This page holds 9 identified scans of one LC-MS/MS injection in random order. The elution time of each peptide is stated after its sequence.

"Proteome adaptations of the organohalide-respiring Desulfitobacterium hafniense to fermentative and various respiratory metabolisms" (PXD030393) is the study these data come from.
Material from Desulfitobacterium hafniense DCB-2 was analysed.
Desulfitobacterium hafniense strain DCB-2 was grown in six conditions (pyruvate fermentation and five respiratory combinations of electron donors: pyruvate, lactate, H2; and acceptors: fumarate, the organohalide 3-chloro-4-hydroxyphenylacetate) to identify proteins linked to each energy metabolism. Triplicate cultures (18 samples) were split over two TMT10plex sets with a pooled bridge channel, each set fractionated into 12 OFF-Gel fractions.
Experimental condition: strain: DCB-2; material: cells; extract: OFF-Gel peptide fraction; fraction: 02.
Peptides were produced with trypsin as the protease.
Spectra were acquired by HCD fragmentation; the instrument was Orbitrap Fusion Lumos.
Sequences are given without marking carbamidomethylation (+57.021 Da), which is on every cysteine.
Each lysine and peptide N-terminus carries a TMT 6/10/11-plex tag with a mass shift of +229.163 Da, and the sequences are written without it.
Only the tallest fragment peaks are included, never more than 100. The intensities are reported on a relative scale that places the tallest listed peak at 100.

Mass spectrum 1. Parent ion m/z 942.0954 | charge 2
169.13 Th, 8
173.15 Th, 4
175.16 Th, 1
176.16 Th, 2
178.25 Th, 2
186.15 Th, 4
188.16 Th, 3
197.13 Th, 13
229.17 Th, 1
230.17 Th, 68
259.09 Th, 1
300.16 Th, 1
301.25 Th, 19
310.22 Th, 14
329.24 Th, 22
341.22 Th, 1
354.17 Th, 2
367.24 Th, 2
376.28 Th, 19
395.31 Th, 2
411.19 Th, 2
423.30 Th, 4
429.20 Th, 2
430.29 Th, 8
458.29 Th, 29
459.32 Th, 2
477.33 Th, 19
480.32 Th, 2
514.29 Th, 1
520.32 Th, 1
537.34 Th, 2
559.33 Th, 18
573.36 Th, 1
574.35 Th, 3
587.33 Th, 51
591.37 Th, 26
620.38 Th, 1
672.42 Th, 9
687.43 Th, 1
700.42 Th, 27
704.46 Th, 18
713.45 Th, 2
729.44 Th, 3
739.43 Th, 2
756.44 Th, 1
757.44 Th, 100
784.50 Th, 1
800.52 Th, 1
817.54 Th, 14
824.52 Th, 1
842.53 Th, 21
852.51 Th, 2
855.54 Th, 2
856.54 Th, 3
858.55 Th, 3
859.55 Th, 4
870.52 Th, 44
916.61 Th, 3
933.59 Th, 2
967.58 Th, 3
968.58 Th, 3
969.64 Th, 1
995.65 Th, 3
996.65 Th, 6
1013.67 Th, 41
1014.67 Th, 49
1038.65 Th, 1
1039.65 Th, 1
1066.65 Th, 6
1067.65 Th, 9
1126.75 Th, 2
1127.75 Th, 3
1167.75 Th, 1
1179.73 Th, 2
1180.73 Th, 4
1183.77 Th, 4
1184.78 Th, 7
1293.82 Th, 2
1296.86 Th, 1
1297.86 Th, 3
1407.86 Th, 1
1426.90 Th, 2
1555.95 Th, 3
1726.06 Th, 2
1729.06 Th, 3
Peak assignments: y1 +K (376.28), y2 +T (477.33), y3 +N (591.37), y4 +L (704.46), y5 +L (817.54), y6 +V (916.61), y7 +P (1013.67), y8 +I (1126.75), y9 +G (1183.77), y10 +L (1296.86), b1 +V (329.24), b2 +E (458.29), b3 +E (587.33), b4 +L (700.42), b5 +G (757.44), b6 +I (870.52), b7 +P (967.58), b8 +V (1066.65), b9 +L (1179.73), y2-H2O (459.32), y3-H2O (573.36), y3-NH3 (574.35), y4-NH3 (687.43), y5-NH3 (800.52), y7-H2O (995.65), y7-NH3 (996.65), b5-H2O (739.43), b6-H2O (852.51), a1 (301.25), a2 (430.29), a3 (559.33), a4 (672.42), a5 (729.44), a6 (842.53), a8 (1038.65), int. PV-CO (169.13), int. PV (197.13), int. EE (259.09), int. ELG (300.16), int. IPV (310.22), int. LLN (341.22), int. GIPV (367.24), int. IPVL (423.30), int. EELG (429.20), int. PVLLN (537.34), cleaved tag (230.17), b7 iso1 (968.58), y7 iso1 (1014.67), a8 iso1 (1039.65)
Potential peptides:
* VEELGIPVLLNTK: 0.99
tR = 116.5 min

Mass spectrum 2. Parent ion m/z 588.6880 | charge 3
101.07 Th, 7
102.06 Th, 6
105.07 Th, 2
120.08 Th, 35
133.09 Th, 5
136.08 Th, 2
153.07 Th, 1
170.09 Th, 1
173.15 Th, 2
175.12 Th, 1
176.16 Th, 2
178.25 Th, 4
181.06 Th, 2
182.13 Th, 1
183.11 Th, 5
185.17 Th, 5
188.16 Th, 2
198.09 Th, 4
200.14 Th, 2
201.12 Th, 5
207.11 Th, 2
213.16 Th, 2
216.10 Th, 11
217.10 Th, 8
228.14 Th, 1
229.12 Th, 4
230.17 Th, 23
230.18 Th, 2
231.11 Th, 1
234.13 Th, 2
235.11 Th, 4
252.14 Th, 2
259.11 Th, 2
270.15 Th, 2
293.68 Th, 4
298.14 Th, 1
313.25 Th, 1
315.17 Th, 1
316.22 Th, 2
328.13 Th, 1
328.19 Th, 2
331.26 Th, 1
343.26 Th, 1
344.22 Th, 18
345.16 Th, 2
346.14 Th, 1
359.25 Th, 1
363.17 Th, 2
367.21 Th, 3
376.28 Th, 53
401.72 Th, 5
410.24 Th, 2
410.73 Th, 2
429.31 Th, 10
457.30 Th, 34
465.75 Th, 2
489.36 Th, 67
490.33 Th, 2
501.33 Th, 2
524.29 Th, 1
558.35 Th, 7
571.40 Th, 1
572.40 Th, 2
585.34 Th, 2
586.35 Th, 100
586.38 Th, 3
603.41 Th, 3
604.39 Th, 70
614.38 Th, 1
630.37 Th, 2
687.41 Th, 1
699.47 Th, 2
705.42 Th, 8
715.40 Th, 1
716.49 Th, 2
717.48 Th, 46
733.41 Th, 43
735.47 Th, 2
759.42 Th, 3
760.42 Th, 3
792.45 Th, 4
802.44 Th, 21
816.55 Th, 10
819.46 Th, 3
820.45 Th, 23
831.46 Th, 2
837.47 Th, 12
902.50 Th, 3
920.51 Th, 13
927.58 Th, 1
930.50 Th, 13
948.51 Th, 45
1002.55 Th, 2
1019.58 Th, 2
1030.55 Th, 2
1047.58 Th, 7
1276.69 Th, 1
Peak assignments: y1 +K (376.28), y2 +L (489.36), y3 +D (604.39), y4 +L (717.48), y5 +V (816.55), b1 +N (344.22), b2 +I (457.30), b3 +E (586.35), b4 +F (733.41), b5 +S (820.45), b6 +Q (948.51), b7 +V (1047.58), y1-NH3 (359.25), y3-H2O (586.38), y4-H2O (699.47), y6-NH3 (927.58), b4-H2O (715.40), b5-H2O (802.44), b6-H2O (930.50), b7-NH3 (1030.55), a1 (316.22), a2 (429.31), a3 (558.35), a4 (705.42), a5 (792.45), a6 (920.51), a7 (1019.58), int. VL-CO (185.17), int. SQ-H2O (198.09), int. QV-CO (200.14), int. LD-CO (201.12), int. FS-CO (207.11), int. VL (213.16), int. SQ (216.10), int. FS-H2O (217.10), int. QV (228.14), int. LD (229.12), int. FS (235.11), int. SQV (315.17), int. VLD (328.19), int. FSQ-H2O (345.16), int. FSQ (363.17), imm Q (101.07), imm E (102.06), imm F (120.08), cleaved tag (230.17)
Potential peptides:
* NIEFSQVLDLK: 0.99
tR = 109.9 min

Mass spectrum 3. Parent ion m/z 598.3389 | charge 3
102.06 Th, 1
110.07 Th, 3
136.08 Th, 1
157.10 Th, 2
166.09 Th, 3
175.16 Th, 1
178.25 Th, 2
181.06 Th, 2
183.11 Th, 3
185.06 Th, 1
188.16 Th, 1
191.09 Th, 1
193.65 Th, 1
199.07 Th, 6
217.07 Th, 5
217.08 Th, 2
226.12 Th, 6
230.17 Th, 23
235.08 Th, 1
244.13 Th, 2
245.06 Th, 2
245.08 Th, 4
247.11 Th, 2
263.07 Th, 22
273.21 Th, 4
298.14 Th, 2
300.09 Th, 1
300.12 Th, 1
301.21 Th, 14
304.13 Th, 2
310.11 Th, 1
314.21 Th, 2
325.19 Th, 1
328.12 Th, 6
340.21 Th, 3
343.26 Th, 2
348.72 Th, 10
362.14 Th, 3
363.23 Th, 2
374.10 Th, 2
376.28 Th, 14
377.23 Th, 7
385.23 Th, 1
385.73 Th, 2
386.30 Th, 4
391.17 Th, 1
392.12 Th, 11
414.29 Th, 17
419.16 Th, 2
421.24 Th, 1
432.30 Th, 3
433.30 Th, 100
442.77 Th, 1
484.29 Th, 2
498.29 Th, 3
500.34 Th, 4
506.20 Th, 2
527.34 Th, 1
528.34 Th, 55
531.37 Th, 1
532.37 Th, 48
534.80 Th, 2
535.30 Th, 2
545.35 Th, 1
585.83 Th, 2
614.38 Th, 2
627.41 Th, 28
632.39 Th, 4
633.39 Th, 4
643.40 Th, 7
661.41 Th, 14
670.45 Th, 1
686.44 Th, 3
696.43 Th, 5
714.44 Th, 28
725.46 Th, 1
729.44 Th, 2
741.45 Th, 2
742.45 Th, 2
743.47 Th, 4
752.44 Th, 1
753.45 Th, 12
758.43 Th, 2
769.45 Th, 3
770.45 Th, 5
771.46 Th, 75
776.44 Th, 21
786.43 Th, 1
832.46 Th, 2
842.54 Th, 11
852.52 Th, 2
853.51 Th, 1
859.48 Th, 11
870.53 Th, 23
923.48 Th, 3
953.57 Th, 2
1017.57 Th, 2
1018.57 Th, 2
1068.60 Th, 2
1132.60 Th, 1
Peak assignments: y1 +K (376.28), y2 +G (433.30), y3 +V (532.37), y4 +E (661.41), y5 +D (776.44), y6 +M(+15.99) (923.48), b1 +A (301.21), b2 +I (414.29), b3 +N (528.34), b4 +V (627.41), b5 +S (714.44), b6 +G (771.46), b7 +V (870.53), b8 +M(+15.99) (1017.57), b9 +D (1132.60), y4-H2O (643.40), y5-H2O (758.43), y6-CH4SO (859.48), b5-H2O (696.43), b6-H2O (753.45), b7-H2O (852.52), b7-NH3 (853.51), b8-CH4SO (953.57), b9-CH4SO (1068.60), a1 (273.21), a2 (386.30), a3 (500.34), a5 (686.44), a6 (743.47), a7 (842.54), int. GV (157.10), int. DE-CO (217.08), int. VSG-H2O (226.12), int. M(+15.99)D-CO (235.08), int. VSG (244.13), int. DE (245.08), int. VM(+15.99) (247.11), int. M(+15.99)D (263.07), int. GVM(+15.99) (304.13), int. VM(+15.99)D (362.14), int. M(+15.99)DE-H2O (374.10), int. SGVM(+15.99) (391.17), int. M(+15.99)DE (392.12), int. GVM(+15.99)D (419.16), imm E (102.06), cleaved tag (230.17), b8 iso1 (1018.57)
Potential peptides:
* AINVSGVM(+15.99)DEVGK: 0.99
tR = 83.1 min

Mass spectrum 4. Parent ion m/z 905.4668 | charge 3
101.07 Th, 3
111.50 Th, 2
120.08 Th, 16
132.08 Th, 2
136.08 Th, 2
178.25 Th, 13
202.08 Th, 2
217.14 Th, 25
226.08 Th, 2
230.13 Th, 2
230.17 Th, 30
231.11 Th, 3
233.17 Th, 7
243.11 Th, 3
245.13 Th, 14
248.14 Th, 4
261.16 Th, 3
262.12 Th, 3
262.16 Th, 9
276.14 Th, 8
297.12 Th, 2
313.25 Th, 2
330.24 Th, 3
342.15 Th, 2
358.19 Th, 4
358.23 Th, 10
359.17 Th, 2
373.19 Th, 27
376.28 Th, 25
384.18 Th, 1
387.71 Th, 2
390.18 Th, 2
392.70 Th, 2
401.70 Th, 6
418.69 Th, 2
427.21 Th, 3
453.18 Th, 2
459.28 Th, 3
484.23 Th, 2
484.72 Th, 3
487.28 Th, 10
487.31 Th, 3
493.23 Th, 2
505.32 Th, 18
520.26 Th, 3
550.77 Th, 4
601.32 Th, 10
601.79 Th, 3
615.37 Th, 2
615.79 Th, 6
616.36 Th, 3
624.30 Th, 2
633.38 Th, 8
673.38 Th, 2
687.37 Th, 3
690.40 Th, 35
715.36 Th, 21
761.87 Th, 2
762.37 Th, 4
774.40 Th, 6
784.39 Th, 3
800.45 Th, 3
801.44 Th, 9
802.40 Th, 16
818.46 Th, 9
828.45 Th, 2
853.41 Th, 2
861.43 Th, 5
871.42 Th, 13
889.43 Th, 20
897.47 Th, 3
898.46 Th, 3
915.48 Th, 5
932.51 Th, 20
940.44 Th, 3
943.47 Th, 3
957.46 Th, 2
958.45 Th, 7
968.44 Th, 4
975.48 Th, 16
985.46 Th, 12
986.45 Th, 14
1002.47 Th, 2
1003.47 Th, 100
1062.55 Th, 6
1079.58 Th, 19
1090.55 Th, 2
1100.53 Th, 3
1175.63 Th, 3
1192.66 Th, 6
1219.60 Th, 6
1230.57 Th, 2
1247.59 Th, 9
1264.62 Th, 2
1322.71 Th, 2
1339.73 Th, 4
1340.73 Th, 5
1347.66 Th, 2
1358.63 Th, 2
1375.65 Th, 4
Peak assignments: y1 +K (376.28), y2 +E (505.32), y3 +Q (633.38), y4 +G (690.40), y5 +Q (818.46), y6 +N (932.51), y7 +F (1079.58), y8 +L (1192.66), y9 +F (1339.73), b1 +Q (358.23), b2 +E (487.28), b3 +N (601.32), b4 +N (715.36), b5 +S (802.40), b6 +S (889.43), b7 +N (1003.47), b8 +P (1100.53), b9 +F (1247.59), b10 +Q (1375.65), y2-H2O (487.31), y3-H2O (615.37), y3-NH3 (616.36), y4-NH3 (673.38), y5-H2O (800.45), y5-NH3 (801.44), y6-NH3 (915.48), y7-NH3 (1062.55), y8-NH3 (1175.63), y9-NH3 (1322.71), b5-H2O (784.39), b6-H2O (871.42), b7-H2O (985.46), b7-NH3 (986.45), b9-NH3 (1230.57), b10-NH3 (1358.63), a1 (330.24), a2 (459.28), a4 (687.37), a5 (774.40), a6 (861.43), a7 (975.48), a9 (1219.60), a10 (1347.66), int. NS (202.08), int. PF-CO (217.14), int. FL-CO (233.17), int. NQ (243.11), int. PF (245.13), int. FQ-CO (248.14), int. FL (261.16), int. FN (262.12), int. FQ (276.14), int. NPF (359.17), int. PFQ (373.19), int. FNQ (390.18), int. PFQF (520.26), imm Q (101.07), imm F (120.08), cleaved tag (230.17), y9 iso1 (1340.73)
Potential peptides:
* QENNSSNPFQFLFNQGQEK: 0.99
tR = 113.1 min

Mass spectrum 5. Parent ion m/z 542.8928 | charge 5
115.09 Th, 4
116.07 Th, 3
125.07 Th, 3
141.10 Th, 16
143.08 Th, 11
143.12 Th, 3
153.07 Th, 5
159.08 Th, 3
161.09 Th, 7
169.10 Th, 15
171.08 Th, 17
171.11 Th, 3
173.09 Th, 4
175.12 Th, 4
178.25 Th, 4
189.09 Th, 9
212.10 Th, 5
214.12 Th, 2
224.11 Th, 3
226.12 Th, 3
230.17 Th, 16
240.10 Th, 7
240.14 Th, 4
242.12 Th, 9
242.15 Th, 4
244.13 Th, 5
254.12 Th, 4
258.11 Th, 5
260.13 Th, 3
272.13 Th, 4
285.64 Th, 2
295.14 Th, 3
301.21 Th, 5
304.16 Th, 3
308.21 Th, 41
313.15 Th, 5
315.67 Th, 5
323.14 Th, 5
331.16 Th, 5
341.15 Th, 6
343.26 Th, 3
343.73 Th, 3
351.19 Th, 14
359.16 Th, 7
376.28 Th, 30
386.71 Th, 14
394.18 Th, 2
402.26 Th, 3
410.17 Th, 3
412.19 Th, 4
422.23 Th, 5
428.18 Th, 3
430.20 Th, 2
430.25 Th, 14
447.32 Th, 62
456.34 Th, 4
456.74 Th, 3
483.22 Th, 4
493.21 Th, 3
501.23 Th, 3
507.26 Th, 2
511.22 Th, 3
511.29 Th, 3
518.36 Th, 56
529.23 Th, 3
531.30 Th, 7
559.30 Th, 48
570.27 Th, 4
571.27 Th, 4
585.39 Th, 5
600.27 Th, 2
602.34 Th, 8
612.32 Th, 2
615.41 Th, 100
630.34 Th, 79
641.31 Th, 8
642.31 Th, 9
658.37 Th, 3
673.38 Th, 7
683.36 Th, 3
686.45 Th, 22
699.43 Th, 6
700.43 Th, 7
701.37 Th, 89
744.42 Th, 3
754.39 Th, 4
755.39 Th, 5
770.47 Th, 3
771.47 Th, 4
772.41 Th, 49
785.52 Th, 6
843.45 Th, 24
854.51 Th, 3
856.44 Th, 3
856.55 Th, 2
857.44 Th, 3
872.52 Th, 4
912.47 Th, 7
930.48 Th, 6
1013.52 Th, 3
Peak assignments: y1 +K (376.28), y2 +A (447.32), y3 +A (518.36), y4 +P (615.41), y4 2+ (308.21), y5 +A (686.45), y5 2+ (343.73), y6 +V (785.52), y7 +A (856.55), b1 +A (301.21), b2 +E (430.25), b3 +E (559.30), b4 +A (630.34), b5 +A (701.37), b6 +A (772.41), b7 +A (843.45), b8 +S (930.48), b4-H2O (612.32), b5-H2O (683.36), b8-H2O (912.47), b9-H2O (1013.52), a2 (402.26), a3 (531.30), a4 (602.34), a5 (673.38), a6 (744.42), int. AA-CO (115.09), int. AP-CO (141.10), int. AA (143.08), int. AV-CO (143.12), int. AS (159.08), int. ST-CO (161.09), int. AP (169.10), int. ST-H2O (171.08), int. AV (171.11), int. TA (173.09), int. ST (189.09), int. AAA (214.12), int. TAA-H2O (226.12), int. APA (240.14), int. AST-H2O (242.12), int. AAV (242.15), int. TAA (244.13), int. EAA-H2O (254.12), int. AST (260.13), int. EAA (272.13), int. AAST (331.16), cleaved tag (230.17)
Potential peptides:
* AEEAAAASTSTSTSTSTAAVAPAAK: 0.99
tR = 68.9 min

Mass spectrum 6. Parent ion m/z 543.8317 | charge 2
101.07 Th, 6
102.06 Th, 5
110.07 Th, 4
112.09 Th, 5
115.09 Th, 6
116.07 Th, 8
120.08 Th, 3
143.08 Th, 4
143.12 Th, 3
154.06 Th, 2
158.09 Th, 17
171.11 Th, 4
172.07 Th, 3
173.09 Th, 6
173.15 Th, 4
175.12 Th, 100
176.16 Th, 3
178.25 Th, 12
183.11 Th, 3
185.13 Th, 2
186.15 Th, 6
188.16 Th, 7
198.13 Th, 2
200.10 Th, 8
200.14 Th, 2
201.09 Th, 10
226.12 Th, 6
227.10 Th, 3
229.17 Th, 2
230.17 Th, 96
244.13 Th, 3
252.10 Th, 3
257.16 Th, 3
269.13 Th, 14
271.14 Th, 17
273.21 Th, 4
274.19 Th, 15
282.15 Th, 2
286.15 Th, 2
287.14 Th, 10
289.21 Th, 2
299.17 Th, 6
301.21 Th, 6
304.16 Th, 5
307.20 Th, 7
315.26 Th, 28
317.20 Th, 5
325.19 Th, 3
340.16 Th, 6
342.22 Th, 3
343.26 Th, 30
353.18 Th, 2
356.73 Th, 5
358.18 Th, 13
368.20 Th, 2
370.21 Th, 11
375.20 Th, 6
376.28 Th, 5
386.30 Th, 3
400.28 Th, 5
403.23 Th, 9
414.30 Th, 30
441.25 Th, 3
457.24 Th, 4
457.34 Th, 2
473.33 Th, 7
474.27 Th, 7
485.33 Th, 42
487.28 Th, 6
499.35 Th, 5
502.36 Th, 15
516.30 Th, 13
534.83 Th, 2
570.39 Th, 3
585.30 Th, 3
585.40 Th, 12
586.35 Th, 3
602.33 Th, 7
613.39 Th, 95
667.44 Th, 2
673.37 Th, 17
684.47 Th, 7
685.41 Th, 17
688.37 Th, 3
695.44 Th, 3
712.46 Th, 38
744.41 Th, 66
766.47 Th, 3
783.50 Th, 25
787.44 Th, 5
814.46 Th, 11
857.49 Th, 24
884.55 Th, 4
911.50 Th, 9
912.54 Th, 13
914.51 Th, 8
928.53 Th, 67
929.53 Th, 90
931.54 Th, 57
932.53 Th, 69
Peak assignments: y1 +R (175.12), y2 +E (304.16), y3 +A (375.20), y4 +V (474.27), y5 +Q (602.33), y6 +A (673.37), y7 +A (744.41), b1 +I (343.26), b2 +A (414.30), b3 +A (485.33), b4 +Q (613.39), b5 +V (712.46), b6 +A (783.50), b7 +E (912.54), y1-NH3 (158.09), y2-H2O (286.15), y2-NH3 (287.14), y3-NH3 (358.18), y4-NH3 (457.24), y5-NH3 (585.30), b5-NH3 (695.44), b6-NH3 (766.47), a1 (315.26), a2 (386.30), a3 (457.34), a4 (585.40), a5 (684.47), a7 (884.55), precursor-H2O 2+ (534.83), int. AA-CO (115.09), int. AA (143.08), int. VA-CO (143.12), int. VA (171.11), int. AE-CO (173.09), int. AQ (200.10), int. AE (201.09), int. AAQ (271.14), int. AQV (299.17), int. AAQV (370.21), imm Q (101.07), imm E (102.06), imm R-NH3 (112.09), cleaved tag (230.17)
Potential peptides:
* IAAQVAER: 0.99
tR = 61.9 min

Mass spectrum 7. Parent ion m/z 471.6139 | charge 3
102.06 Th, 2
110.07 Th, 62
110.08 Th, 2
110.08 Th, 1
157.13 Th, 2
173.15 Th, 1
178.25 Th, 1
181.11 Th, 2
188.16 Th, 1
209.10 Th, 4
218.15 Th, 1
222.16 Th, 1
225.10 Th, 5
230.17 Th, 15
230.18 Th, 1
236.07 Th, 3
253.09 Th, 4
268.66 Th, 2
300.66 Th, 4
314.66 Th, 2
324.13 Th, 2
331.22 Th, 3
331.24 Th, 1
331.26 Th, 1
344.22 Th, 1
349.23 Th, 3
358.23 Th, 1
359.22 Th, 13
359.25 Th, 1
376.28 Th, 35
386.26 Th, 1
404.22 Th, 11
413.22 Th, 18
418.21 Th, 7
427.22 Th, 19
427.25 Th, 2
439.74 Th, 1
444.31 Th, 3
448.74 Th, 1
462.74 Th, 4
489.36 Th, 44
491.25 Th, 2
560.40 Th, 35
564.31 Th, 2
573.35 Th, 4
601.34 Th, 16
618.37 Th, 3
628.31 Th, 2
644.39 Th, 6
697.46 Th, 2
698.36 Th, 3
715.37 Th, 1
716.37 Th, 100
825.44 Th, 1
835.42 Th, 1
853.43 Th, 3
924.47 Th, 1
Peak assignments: y1 +K (376.28), y2 +I (489.36), y3 +A (560.40), y4 +H (697.46), y4 2+ (349.23), b1 +E (359.22), b3 +LE (601.34), b4 +D (716.37), b5 +H (853.43), b5 2+ (427.22), b6 +A (924.47), b6 2+ (462.74), y1-NH3 (359.25), b4-H2O (698.36), b5-H2O (835.42), b5-H2O 2+ (418.21), a1 (331.22), a2 (444.31), a3 (573.35), a5 (825.44), int. HA-CO (181.11), int. HA (209.10), int. DH-CO (225.10), int. DH (253.09), int. DHA (324.13), imm E (102.06), imm H (110.07), cleaved tag (230.17)
Potential peptides:
* ELEDHAIK: 0.99
tR = 64.0 min

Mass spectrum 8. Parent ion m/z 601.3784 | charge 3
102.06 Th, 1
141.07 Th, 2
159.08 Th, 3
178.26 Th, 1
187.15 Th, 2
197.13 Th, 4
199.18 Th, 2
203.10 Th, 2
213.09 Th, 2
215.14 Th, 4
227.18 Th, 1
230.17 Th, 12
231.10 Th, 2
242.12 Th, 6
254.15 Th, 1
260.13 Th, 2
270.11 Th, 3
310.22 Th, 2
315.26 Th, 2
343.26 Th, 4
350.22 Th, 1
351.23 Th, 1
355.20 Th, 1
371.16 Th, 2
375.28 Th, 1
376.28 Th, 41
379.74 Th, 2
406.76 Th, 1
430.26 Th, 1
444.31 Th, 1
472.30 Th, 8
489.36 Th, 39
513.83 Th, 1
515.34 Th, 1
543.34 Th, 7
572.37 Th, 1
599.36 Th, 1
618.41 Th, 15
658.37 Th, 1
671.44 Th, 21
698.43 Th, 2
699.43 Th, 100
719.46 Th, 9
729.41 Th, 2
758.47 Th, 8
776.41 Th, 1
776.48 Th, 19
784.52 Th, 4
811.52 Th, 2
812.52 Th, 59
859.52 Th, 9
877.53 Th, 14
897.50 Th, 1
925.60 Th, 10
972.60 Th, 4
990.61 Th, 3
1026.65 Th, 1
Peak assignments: y1 +K (376.28), y2 +I (489.36), y3 +E (618.41), y4 +T (719.46), y5 +G (776.48), y6 +T (877.53), y7 +L (990.61), b1 +L (343.26), b2 +E (472.30), b3 +A (543.34), b5 +GV (699.43), b6 +I (812.52), b7 +L (925.60), b8 +T (1026.65), y4-H2O 2+ (351.23), y5-H2O (758.47), y5-H2O 2+ (379.74), y6-H2O (859.52), y6-H2O 2+ (430.26), y7-H2O (972.60), a1 (315.26), a2 (444.31), a3 (515.34), a5 (671.44), a6 (784.52), int. TG-H2O (141.07), int. TG (159.08), int. LT-CO (187.15), int. LT-H2O (197.13), int. IL-CO (199.18), int. TE-CO (203.10), int. TE-H2O (213.09), int. LT (215.14), int. IL (227.18), int. TE (231.10), int. TGT-H2O (242.12), int. TGT (260.13), imm E (102.06), cleaved tag (230.17)
Potential peptides:
* LEAGVILTGTEIK: 0.99
tR = 103.9 min

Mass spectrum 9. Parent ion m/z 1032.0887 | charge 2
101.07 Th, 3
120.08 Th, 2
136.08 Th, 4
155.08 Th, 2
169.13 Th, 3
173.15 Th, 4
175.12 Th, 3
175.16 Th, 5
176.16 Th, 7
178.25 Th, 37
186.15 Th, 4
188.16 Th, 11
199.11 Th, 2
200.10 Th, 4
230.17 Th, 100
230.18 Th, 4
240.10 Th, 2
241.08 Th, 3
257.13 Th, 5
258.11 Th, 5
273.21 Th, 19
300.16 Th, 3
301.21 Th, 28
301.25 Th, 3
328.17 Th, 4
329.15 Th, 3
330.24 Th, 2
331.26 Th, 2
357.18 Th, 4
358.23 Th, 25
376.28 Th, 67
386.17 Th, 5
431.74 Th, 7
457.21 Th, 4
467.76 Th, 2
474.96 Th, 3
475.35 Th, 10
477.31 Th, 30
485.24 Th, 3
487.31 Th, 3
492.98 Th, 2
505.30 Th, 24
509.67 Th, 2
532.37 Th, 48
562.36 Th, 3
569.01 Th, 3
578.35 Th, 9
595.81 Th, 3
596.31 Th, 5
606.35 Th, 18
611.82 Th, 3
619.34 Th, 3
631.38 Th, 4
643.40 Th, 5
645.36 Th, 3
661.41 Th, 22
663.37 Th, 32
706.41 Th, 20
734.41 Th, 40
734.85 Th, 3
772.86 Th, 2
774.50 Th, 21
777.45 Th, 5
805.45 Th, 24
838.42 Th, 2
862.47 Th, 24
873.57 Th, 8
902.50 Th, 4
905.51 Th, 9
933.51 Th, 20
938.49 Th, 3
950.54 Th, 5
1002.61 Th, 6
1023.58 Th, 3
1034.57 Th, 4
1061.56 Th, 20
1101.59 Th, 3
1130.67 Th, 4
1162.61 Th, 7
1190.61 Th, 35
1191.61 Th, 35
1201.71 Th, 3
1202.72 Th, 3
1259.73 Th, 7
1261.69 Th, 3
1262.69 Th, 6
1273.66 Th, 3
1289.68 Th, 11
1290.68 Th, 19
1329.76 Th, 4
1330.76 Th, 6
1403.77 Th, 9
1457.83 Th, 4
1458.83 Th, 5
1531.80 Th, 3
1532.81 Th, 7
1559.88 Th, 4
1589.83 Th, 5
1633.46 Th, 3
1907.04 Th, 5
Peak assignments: y1 +K (376.28), y2 +V (475.35), y3 +G (532.37), y4 +E (661.41), y5 +L (774.50), y6 +V (873.57), y7 +E (1002.61), y8 +Q (1130.67), y9 +A (1201.71), y11 +AG (1329.76), y13 +GA (1457.83), b1 +A (301.21), b2 +G (358.23), b3 +F (505.30), b4 +T (606.35), b5 +G (663.37), b6 +A (734.41), b7 +A (805.45), b8 +G (862.47), b9 +A (933.51), b10 +Q (1061.56), b11 +E (1190.61), b12 +V (1289.68), b14 +LE (1531.80), y4-H2O (643.40), b5-H2O (645.36), a1 (273.21), a2 (330.24), a3 (477.31), a4 (578.35), a6 (706.41), a7 (777.45), a9 (905.51), a11 (1162.61), a12 (1261.69), precursor-NH3 2+ (1023.58), int. AQ (200.10), int. QE-H2O (240.10), int. GAQ (257.13), int. QE (258.11), int. LEG (300.16), int. AGAQ (328.17), int. AQE (329.15), int. QEV (357.18), int. GAQE (386.17), imm Q (101.07), imm F (120.08), cleaved tag (230.17), b11 iso1 (1191.61), y9 iso1 (1202.72), y13 iso1 (1458.83)
Potential peptides:
* AGFTGAAGAQEVLEGVK: 0.99
tR = 97.2 min